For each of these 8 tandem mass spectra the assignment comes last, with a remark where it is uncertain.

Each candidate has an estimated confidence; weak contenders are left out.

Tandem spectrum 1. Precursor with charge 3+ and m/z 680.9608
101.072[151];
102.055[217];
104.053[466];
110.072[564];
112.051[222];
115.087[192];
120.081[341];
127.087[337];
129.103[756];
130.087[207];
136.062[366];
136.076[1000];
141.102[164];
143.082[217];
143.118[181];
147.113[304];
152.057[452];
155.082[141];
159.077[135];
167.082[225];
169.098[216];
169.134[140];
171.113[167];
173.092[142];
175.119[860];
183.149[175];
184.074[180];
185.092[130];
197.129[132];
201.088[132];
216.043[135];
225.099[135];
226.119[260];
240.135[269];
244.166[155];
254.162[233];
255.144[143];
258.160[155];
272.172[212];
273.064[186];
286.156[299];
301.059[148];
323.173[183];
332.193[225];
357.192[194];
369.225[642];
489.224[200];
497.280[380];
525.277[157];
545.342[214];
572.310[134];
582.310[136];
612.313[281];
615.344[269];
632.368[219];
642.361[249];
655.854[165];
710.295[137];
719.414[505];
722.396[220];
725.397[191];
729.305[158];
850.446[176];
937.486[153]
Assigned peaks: 175.119 is y1 | 545.342 is y5 | 632.368 is y6 | 719.414 is y7 | 850.446 is y8 | 937.486 is y9 | 615.344 is y6-NH3 | 101.072 is a2 | 104.053 is immonium M | 136.076 is immonium Y
Suggested sequence: AGAMTNPS[Phospho]MYSMSSSALVR
Confidence: doubtful, 35%
Also possible: AGAMTNPSMY[Phospho]SMSSSALVR [doubtful, 30%]; AGAMT[Phospho]NPSMYSMSSSALVR [doubtful, 20%]

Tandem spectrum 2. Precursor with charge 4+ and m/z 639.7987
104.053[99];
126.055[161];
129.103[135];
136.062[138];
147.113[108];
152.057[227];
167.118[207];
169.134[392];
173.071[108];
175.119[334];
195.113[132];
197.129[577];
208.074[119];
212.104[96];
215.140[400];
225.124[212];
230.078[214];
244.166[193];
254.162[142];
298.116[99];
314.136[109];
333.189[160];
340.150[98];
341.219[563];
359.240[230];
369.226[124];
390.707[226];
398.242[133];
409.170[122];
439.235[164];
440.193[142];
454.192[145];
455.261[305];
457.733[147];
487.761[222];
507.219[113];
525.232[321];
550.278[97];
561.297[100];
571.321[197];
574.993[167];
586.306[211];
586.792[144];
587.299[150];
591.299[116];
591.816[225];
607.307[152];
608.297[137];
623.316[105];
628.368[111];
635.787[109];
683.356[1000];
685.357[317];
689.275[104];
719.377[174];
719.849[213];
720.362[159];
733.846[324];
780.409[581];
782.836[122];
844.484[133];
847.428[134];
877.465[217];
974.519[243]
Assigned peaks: 147.113 is y1 | 244.166 is y2 | 341.219 is y3 | 398.242 is y4 | 455.261 is y5 | 586.306 is y6 | 683.356 is y7 | 780.409 is y8 | 390.707 is y8++ | 877.465 is y9 | 439.235 is y9++ | 974.519 is y10 | 487.761 is y10++ | 129.103 is y1-H2O | 225.124 is b2-H2O | 340.150 is b3-H2O | 454.192 is b4-H2O | 525.232 is b5-H2O | 782.836 is b13-H2O++ | 215.140 is a2 | 167.118 is PP-CO internal | 169.134 is PV-CO internal | 195.113 is PP internal | 197.129 is PV internal | 212.104 is GGP internal | 230.078 is DN internal | 104.053 is immonium M
Suggested sequence: ELDNAPS[Phospho]RKNT[Phospho]PVPPPPMGGPPK
Confidence: fairly confident, 90%
Also possible: nothing close
Chemical formula: C105H172N30O38P2S | Precursor error: +0.5 ppm | Order taken from the database: E1-V13

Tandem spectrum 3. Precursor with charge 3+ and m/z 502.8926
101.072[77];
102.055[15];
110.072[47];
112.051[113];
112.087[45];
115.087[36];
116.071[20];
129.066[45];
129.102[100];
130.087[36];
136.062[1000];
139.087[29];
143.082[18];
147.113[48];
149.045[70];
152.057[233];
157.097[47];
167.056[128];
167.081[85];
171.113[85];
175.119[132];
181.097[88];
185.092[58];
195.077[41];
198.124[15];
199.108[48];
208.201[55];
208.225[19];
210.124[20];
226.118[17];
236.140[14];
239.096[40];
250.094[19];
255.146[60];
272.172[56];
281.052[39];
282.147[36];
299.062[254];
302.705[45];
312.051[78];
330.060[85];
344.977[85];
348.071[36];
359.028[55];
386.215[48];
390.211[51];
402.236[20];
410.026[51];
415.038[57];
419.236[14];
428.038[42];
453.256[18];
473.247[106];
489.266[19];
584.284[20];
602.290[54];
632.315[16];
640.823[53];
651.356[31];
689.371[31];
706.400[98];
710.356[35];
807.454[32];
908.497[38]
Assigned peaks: 175.119 is y1 | 272.172 is y2 | 473.247 is y4 | 602.290 is y5 | 129.066 is b2 | 386.215 is b4 | 255.146 is y2-NH3 | 584.284 is y5-H2O | 640.823 is y12-H3PO4++ | 710.356 is b8-H3PO4 | 101.072 is a2 | 102.055 is immonium E | 112.087 is immonium R-NH3
Suggested sequence: GATRPSAS[Phospho]PESNPR
Confidence: fairly confident, 90%
Also possible: GATRPS[Phospho]ASPESNPR [doubtful, 5%]
Chemical formula: C57H96N21O25P | Precursor error: -4.3 ppm | Order taken from the database: G1-A2, T3-R4, P5-P9, S11-N12

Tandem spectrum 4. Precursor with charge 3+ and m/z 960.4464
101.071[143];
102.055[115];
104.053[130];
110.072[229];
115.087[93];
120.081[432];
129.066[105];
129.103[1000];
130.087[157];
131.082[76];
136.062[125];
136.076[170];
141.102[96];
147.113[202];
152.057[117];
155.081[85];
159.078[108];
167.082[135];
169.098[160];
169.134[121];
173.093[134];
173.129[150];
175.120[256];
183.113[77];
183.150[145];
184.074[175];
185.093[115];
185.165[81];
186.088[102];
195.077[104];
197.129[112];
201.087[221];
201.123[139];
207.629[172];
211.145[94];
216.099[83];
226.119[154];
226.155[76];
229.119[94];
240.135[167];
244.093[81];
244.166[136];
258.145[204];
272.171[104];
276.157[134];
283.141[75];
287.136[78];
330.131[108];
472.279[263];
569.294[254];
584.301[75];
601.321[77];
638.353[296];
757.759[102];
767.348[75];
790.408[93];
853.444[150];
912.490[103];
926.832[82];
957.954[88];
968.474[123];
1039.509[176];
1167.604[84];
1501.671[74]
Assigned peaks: 147.113 is y1 | 276.157 is y2 | 472.279 is y4 | 129.066 is b2 | 186.088 is b3 | 287.136 is b4 | 767.348 is b9 | 1501.671 is b15 | 129.103 is y1-H2O | 130.087 is y1-NH3 | 258.145 is y2-H2O | 638.353 is y6-H3PO4 | 853.444 is y9-H3PO4 | 968.474 is y10-H3PO4 | 1039.509 is y11-H3PO4 | 1167.604 is y12-H3PO4 | 584.301 is y12-H3PO4++ | 101.071 is a2 | 216.099 is GSA internal | 244.093 is ADG internal | 102.055 is immonium E | 110.072 is immonium H | 136.076 is immonium Y
Suggested sequence: GAGTNAASHLYDDDLLKADGSAPS[Phospho]PVEK
Confidence: fairly confident, 85%
Also possible: nothing close
Chemical formula: C119H188N33O48P | Precursor error: +5.3 ppm | Order taken from the database: G1-A2, N5-H9, L10-L15, L16-S24, P25-V26

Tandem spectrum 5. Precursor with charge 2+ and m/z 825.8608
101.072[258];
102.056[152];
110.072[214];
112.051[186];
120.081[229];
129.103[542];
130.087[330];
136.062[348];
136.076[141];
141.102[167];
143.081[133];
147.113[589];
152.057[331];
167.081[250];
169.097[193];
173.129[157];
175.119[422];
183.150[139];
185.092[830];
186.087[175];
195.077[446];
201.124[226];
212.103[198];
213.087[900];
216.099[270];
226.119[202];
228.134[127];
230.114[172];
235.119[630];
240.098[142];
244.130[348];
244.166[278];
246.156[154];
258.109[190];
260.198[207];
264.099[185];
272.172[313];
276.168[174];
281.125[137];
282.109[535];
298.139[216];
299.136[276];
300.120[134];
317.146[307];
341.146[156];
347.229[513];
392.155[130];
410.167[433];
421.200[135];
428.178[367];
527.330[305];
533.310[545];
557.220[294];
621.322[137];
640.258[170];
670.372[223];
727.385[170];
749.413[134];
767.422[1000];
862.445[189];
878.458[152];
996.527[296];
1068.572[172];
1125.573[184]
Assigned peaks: 147.113 is y1 | 260.198 is y2 | 347.229 is y3 | 533.310 is y4 | 670.372 is y5 | 767.422 is y6 | 996.527 is y8 | 1125.573 is y9 | 129.103 is y1-H2O | 130.087 is y1-NH3 | 749.413 is y6-H2O | 878.458 is y7-NH3 | 213.087 is b2-H3PO4 | 300.120 is b3-H3PO4 | 428.178 is b4-H3PO4 | 557.220 is b5-H3PO4 | 299.136 is TSQ-H2O internal | 317.146 is TSQ internal | 421.200 is PHW internal | 101.072 is immonium Q | 102.056 is immonium E | 110.072 is immonium H
Suggested sequence: [Acetyl]-S[Phospho]TSQETQPHWSLK
Confidence: tentative, 40%
Also possible: [Acetyl]-STS[Phospho]QETQPHWSLK [doubtful, 35%]; [Acetyl]-ST[Phospho]SQETQPHWSLK [doubtful, 25%]

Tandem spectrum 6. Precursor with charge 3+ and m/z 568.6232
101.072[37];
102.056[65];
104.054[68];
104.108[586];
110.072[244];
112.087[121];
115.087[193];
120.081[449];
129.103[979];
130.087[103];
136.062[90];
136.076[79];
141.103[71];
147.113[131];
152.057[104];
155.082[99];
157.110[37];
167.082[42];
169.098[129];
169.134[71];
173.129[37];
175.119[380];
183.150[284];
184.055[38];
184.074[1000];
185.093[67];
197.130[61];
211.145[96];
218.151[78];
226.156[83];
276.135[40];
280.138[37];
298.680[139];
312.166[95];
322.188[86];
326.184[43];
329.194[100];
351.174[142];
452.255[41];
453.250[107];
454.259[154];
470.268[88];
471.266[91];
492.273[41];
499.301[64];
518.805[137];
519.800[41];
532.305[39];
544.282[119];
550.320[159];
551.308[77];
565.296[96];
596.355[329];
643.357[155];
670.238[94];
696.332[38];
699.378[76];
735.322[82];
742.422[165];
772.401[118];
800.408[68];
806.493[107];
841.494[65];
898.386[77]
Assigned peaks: 175.119 is y1 | 329.194 is y3 | 499.301 is y5 | 596.355 is y6 | 298.680 is y6++ | 806.493 is y8 | 898.386 is b7 | 157.110 is y1-H2O | 312.166 is y3-NH3 | 670.238 is b5-H2O | 800.408 is b7-H3PO4 | 112.087 is immonium R-NH3 | 136.076 is immonium Y
Suggested sequence: RYSNS[Phospho]PIPLPAVPGR
Confidence: leaning, 65%
Also possible: RYS[Phospho]NSPIPLPAVPGR [doubtful, 20%]; RY[Phospho]SNSPIPLPAVPGR [doubtful, 5%]

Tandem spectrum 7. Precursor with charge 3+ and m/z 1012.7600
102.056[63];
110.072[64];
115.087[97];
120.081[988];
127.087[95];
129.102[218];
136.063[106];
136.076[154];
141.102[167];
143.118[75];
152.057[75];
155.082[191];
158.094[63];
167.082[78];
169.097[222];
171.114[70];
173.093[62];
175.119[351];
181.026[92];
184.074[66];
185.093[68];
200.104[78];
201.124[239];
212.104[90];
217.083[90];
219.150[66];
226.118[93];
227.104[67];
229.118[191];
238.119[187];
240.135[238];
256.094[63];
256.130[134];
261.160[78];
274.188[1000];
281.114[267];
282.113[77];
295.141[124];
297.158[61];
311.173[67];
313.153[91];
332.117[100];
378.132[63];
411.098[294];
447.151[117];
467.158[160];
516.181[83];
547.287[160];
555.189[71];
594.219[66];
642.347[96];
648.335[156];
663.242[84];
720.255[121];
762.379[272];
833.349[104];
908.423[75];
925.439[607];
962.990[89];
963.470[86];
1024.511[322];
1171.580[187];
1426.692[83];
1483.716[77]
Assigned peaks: 175.119 is y1 | 274.188 is y2 | 547.287 is y5 | 648.335 is y6 | 762.379 is y7 | 925.439 is y8 | 1024.511 is y9 | 1171.580 is y10 | 1426.692 is y13 | 1483.716 is y14 | 158.094 is y1-NH3 | 908.423 is y8-NH3 | 127.087 is GP-CO internal | 155.082 is GP internal | 173.093 is TA internal | 201.124 is LS internal | 212.104 is GPG internal | 217.083 is SE internal | 226.118 is AGP internal | 238.119 is PGT-H2O internal | 256.130 is PGT internal | 261.160 is FL internal | 313.153 is GPGT internal | 378.132 is FDD internal | 102.056 is immonium E | 120.081 is immonium F | 136.076 is immonium Y
Suggested sequence: GSS[Phospho]FDDFLSEDTTAGPGTFVYNTGTDVR
Confidence: doubtful, 35%
Also possible: GS[Phospho]SFDDFLSEDTTAGPGTFVYNTGTDVR [doubtful, 30%]; GSSFDDFLS[Phospho]EDTTAGPGTFVYNTGTDVR [doubtful, 15%]; GSSFDDFLSEDT[Phospho]TAGPGTFVYNTGTDVR [doubtful, 5%]

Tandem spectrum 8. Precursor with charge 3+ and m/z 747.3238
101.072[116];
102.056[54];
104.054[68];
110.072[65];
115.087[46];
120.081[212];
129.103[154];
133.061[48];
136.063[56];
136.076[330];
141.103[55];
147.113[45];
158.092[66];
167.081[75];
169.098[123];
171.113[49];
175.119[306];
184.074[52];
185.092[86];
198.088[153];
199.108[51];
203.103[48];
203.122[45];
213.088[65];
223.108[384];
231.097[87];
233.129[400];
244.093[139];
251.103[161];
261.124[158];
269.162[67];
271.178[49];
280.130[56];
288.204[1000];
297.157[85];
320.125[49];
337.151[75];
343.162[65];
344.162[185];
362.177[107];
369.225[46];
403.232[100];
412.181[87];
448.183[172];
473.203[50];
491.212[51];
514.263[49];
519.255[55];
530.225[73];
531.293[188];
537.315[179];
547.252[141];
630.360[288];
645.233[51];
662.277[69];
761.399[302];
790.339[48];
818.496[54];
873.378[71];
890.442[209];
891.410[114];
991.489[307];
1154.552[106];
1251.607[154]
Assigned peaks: 175.119 is y1 | 288.204 is y2 | 403.232 is y3 | 531.293 is y4 | 630.360 is y5 | 761.399 is y6 | 890.442 is y7 | 991.489 is y8 | 1154.552 is y9 | 1251.607 is y10 | 251.103 is b2 | 645.233 is b5 | 158.092 is y1-NH3 | 271.178 is y2-NH3 | 514.263 is y4-NH3 | 320.125 is b3-H3PO4 | 448.183 is b4-H3PO4 | 547.252 is b5-H3PO4 | 662.277 is b6-H3PO4 | 790.339 is b7-H3PO4 | 223.108 is a2 | 171.113 is TP-CO internal | 199.108 is TP internal | 203.103 is TE-CO internal | 213.088 is TE-H2O internal | 231.097 is TE internal | 233.129 is PY-CO internal | 244.093 is DQ internal | 261.124 is PY internal | 343.162 is QVD internal | 491.212 is PYTE internal | 101.072 is immonium Q | 102.056 is immonium E | 104.054 is immonium M | 136.076 is immonium Y
Suggested sequence: SYS[Phospho]QVDQTPYTEMVQDLR
Confidence: fairly confident, 90%
Also possible: nothing close
Chemical formula: C92H143N24O37PS | Precursor error: -0.4 ppm | Order taken from the database: S1-Y2, S3-V5, D6-T8

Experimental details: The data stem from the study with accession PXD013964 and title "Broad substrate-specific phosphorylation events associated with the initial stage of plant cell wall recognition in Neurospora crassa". Organism of origin: Neurospora crassa. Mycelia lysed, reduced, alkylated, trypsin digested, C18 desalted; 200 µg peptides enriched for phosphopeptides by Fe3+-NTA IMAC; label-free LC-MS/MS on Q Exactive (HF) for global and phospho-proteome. The protease here was trypsin.